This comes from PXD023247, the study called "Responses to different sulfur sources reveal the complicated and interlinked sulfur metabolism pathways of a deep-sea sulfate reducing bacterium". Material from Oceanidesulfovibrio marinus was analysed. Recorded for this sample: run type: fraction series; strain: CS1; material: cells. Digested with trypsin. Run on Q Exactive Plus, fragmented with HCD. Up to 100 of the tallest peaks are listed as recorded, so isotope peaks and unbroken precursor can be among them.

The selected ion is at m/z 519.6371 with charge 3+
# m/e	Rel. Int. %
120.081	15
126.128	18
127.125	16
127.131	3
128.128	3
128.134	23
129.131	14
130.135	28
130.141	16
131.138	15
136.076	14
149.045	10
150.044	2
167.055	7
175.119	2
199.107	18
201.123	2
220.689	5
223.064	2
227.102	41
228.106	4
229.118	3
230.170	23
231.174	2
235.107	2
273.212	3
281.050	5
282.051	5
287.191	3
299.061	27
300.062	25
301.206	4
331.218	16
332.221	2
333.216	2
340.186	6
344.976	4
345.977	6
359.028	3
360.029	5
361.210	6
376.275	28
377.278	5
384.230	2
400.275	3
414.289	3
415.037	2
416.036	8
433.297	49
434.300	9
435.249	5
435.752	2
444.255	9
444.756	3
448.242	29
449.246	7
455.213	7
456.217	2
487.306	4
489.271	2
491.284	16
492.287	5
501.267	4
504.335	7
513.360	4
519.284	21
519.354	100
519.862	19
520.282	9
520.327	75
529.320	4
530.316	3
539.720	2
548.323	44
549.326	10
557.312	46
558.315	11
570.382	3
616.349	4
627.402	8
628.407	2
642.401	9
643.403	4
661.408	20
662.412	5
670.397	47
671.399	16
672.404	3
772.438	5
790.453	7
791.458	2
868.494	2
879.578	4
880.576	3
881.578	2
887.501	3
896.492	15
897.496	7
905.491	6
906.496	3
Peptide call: (+229.16)-TPELPELN(+0.98)GK(+229.16)
Reliability: firm
Not ruled out: nothing close
Chemical formula: C64[13C]8H119N13[15N]2O22 | Calculated monoisotopic mass: 1555.8863 Da | Precursor mass error: +2.0 ppm | Intensity explained: 56% | Bonds covered: 8 of 9 | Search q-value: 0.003 | Observed mass: 1555.889 Da | Order not fixed by the main ion series: P2-E3
Fragment annotation:
| m/z | ion |
|---|---|
| 376.275 | y1 |
| 433.297 | y2 |
| 548.323 | y3 |
| 661.408 | y4 |
| 790.453 | y5 |
| 887.501 | y6 |
| 444.255 | y6²⁺ |
| 331.218 | b1 |
| 557.312 | b3 |
| 670.397 | b4 |
| 896.492 | b6 |
| 530.316 | y3-H2O |
| 772.438 | y5-H2O |
| 435.249 | y6-H2O²⁺ |
| 400.275 | a2 |
| 529.320 | a3 |
| 642.401 | a4 |
| 868.494 | a6 |
| 199.107 | internal PE-CO |
| 201.123 | internal LN(+0.98)-CO |
| 227.102 | internal PE |
| 229.118 | internal LN(+0.98) |
| 340.186 | internal PEL |
| 455.213 | internal PELN(+0.98) |
| 230.170 | whole tag |
| 126.128 | reporter ion |
| 127.125 | reporter ion |
| 127.131 | reporter ion |
| 128.128 | reporter ion |
| 128.134 | reporter ion |
| 129.131 | reporter ion |
| 130.135 | reporter ion |
| 130.141 | reporter ion |
| 131.138 | reporter ion |
| 228.106 | internal PE M+1 |
| 231.174 | whole tag M+1 |
| 332.221 | b1 M+1 |
| 377.278 | y1 M+1 |
| 434.300 | y2 M+1 |
| 435.752 | y6-H2O²⁺ M+1 |
| 444.756 | y6²⁺ M+1 |
| 456.217 | internal PELN(+0.98) M+1 |
| 549.326 | y3 M+1 |
| 558.315 | b3 M+1 |
| 643.403 | a4 M+1 |
| 662.412 | y4 M+1 |
| 671.399 | b4 M+1 |
| 672.404 | b4 M+2 |
| 791.458 | y5 M+1 |
| 897.496 | b6 M+1 |